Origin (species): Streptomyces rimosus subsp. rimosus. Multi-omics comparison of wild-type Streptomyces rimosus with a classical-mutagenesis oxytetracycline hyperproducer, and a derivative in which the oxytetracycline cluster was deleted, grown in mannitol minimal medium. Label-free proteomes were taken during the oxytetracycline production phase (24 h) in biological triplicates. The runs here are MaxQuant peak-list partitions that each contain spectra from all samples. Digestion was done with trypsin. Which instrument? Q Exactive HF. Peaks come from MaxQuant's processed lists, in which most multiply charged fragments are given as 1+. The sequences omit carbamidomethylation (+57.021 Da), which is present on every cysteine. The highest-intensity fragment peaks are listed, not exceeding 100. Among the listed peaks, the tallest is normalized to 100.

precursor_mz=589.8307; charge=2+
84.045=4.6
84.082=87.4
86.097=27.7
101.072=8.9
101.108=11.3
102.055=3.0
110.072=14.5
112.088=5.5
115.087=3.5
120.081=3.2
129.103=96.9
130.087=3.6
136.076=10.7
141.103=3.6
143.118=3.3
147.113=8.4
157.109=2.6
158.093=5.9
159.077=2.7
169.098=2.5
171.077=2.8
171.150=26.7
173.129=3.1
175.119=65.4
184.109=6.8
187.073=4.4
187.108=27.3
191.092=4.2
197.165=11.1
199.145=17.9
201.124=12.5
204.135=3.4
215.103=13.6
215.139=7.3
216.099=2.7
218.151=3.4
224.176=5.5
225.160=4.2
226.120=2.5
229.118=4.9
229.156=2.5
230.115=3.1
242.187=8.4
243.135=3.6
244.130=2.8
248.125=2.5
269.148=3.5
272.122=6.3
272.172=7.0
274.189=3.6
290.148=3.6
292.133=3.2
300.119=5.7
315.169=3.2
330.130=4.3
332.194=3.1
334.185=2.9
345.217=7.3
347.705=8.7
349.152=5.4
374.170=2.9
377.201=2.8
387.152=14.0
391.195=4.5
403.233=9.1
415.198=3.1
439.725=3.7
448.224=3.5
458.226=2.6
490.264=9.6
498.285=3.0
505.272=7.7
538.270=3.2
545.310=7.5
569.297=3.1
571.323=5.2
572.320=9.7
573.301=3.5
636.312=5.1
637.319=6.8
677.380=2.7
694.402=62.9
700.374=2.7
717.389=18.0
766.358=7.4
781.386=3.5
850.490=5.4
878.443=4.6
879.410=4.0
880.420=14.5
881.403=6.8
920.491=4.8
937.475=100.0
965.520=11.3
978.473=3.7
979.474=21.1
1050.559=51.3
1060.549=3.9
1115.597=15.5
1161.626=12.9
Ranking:
1. KLGYQVVTDR (confidence 99%)
Formula: C52H87N15O16 | Precursor mass error: +1.1 ppm | Backbone bonds with an ion: 7 of 9 | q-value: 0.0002 | Measured neutral mass: 1177.647 Da
What each peak is: imm. Q-17 at 84.045 | imm. K-17 at 84.082 | imm. L/I at 86.097 | imm. Q at 101.072 | a1 at 101.108 | imm. R-17 at 112.088 | imm. Y at 136.076 | y1-18 at 157.109 | y1-17 at 158.093 | y1 at 175.119 | b2-18 at 224.176 | b2-17 at 225.160 | b2 at 242.187 | y2 at 290.148 | internal-GYQ at 349.152 | y3-17 at 374.170 | y3 at 391.195 | internal-GYQV at 448.224 | y4 at 490.264 | y5-18 at 571.323 | b5-18 at 572.320 | b5-17 at 573.301 | y6 at 717.389 | y8 at 937.475 | y9 at 1050.559